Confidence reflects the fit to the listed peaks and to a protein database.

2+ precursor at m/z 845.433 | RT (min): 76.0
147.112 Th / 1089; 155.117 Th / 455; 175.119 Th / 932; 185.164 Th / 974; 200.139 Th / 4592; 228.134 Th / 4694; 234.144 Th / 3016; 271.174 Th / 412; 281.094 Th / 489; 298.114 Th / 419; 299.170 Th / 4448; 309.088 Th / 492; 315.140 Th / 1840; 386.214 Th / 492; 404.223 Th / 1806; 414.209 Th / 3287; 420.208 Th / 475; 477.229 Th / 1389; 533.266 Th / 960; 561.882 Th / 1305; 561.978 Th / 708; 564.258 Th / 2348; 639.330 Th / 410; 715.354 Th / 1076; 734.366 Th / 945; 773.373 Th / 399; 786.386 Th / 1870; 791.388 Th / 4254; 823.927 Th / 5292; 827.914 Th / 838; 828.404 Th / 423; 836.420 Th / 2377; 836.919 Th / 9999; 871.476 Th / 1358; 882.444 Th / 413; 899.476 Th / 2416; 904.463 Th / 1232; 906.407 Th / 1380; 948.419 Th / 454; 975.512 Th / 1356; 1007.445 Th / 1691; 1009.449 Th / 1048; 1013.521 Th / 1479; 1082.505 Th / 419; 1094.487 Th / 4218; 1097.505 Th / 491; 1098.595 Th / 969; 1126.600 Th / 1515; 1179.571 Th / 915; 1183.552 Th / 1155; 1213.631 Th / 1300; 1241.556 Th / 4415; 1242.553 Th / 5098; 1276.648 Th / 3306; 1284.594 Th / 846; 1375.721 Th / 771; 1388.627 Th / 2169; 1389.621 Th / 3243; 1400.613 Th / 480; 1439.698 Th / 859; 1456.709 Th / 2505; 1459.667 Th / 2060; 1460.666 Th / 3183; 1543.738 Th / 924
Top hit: (+43.01)-RDVPGFAIGGLSGGESK
Estimated confidence: almost certain, 99%
Alternative assignments: none in contention
Modified residues: carbamylation on the N-terminus
Intensity explained: 54%
Protein's organism: Homo sapiens
Neutral mass: 1688.851 Da
Matched peaks: [(147.112, "y_1"), (228.134, "internal IGG"), (234.144, "y_2"), (298.114, "b_2-17"), (299.170, "internal AIGG"), (315.140, "b_2"), (386.214, "a_3"), (414.209, "b_3"), (420.208, "y_4"), (477.229, "y_5"), (564.258, "y_6"), (715.354, "b_6"), (734.366, "y_8"), (773.373, "y_9-18"), (786.386, "b_7"), (791.388, "y_9"), (836.420, "prec-18(2+)"), (836.919, "prec-17(2+)"), (871.476, "a_8"), (882.444, "b_8-17"), (899.476, "b_8"), (904.463, "y_10"), (975.512, "y_11"), (1013.521, "b_10"), (1126.600, "b_11"), (1213.631, "b_12"), (1276.648, "y_14"), (1375.721, "y_15"), (1439.698, "b_15-17"), (1456.709, "b_15"), (1543.738, "b_16")]

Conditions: The sample was taken from Homo sapiens. Sample conditions: strain: NB4; material: cells; medium: RPMI-1640; method: label-free nanoLC-MS/MS, Q Exactive, Top10 HCD. Peptides were produced with trypsin as the protease. Fragmented using HCD.